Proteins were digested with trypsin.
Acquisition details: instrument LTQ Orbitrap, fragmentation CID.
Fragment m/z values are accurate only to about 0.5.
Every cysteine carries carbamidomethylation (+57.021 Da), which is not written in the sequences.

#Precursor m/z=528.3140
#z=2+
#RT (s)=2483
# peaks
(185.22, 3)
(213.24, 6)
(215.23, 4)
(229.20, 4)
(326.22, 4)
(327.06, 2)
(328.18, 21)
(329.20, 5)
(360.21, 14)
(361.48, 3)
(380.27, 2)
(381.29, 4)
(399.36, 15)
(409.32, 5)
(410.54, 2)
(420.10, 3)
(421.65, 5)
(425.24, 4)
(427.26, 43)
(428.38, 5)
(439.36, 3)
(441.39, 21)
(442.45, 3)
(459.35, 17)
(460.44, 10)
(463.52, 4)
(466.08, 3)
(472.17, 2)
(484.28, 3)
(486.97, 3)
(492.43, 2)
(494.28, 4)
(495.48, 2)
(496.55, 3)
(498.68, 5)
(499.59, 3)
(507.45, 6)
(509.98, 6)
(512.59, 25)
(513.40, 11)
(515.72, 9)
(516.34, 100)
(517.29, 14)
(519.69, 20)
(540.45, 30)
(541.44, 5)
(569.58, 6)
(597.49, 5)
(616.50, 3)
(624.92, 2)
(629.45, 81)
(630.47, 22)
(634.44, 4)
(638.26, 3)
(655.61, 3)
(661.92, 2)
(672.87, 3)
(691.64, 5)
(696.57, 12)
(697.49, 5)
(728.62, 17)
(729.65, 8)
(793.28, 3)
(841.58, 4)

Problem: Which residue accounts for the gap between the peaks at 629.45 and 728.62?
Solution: The gap equals 99.17 and corresponds to valine (V), which has a residue mass of 99.07.

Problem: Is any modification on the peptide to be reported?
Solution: No, there is none to report.

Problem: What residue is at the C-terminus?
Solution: It is arginine (R).

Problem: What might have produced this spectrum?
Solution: VDLVLGVNAR - almost certain

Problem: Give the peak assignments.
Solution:
- b2+, 215.23
- y2-NH3+, 229.20
- b3+, 328.18
- y3+, 360.21
- a4+, 399.36
- b4-H2O+, 409.32
- b4+, 427.26
- b4+ isotope, 428.38
- y4-H2O+, 441.39
- y4+, 459.35
- y5+, 516.34
- y5+ isotope, 517.29
- prec-H2O++, 519.69
- b5+, 540.45
- b5+ isotope, 541.44
- b6+, 597.49
- y6+, 629.45
- y6+ isotope, 630.47
- b7+, 696.57
- b7+ isotope, 697.49
- y7+, 728.62
- y7+ isotope, 729.65
- y8+, 841.58

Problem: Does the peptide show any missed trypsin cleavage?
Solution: No site was missed.